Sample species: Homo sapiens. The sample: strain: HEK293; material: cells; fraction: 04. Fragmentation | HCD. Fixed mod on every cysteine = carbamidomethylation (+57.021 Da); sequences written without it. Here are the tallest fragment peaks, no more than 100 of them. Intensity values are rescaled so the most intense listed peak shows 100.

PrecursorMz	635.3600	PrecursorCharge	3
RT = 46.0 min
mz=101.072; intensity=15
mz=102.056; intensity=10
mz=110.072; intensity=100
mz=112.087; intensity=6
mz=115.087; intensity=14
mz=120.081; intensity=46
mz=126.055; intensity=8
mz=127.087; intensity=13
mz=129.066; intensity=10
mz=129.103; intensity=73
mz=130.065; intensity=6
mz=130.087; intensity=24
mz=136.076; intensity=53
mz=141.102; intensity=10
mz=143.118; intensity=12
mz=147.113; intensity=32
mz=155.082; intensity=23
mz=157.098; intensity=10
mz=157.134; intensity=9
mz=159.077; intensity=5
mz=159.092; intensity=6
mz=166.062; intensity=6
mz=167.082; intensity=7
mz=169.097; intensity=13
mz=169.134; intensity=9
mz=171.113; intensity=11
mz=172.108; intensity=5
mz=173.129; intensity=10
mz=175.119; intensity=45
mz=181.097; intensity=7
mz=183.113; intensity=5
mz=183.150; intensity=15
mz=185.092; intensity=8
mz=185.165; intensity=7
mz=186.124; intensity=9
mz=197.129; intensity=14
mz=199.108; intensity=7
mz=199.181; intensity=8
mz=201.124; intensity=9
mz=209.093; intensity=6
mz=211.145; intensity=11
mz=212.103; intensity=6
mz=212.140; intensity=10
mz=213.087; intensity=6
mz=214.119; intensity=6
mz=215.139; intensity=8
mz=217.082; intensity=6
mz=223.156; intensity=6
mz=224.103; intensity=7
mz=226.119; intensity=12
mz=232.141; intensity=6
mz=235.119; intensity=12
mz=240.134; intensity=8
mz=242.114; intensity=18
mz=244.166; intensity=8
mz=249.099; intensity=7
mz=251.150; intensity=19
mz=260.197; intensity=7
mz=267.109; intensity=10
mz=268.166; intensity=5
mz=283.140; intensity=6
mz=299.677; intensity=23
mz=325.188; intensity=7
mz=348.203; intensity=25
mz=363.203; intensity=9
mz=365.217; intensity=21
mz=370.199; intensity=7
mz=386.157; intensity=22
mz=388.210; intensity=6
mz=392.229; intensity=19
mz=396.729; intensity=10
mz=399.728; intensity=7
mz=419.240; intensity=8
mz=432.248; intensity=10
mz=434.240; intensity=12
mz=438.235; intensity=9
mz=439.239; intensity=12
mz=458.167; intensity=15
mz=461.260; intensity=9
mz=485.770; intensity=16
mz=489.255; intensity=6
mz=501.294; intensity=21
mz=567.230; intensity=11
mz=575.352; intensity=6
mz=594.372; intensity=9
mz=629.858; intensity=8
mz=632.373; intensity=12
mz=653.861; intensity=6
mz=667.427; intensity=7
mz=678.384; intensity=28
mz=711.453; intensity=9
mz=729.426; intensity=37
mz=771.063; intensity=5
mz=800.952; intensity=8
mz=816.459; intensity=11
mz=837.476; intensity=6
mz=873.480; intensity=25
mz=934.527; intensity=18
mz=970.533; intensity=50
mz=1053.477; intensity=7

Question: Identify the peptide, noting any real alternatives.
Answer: HLHLPPPAAPGSPGSLSLR [confident]

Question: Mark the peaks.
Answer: 110.072 imm H | 112.087 imm R-NH3 | 175.119 y1 | 223.156 a2 | 224.103 int. PGS-H2O | 226.119 int. APG | 240.134 int. PAA | 242.114 int. PGS | 251.150 b2 | 299.677 b5²⁺ | 348.203 b6²⁺ | 363.203 int. PPPA | 365.217 y7²⁺ | 370.199 b3-H2O | 388.210 b3 | 396.729 b7²⁺ | 399.728 y8-H2O²⁺ | 432.248 b8²⁺ | 434.240 int. PPPAA | 485.770 y10²⁺ | 501.294 b4 | 575.352 y5 | 632.373 y6 | 653.861 y14²⁺ | 729.426 y7 | 816.459 y8 | 873.480 y9 | 934.527 b9 | 970.533 y10

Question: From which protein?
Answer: Zinc finger protein 703 (ZNF703, Q9H7S9), residues 517 to 535.

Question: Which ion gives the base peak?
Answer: m/z 110.072 is due to imm H, that is, the immonium ion of histidine.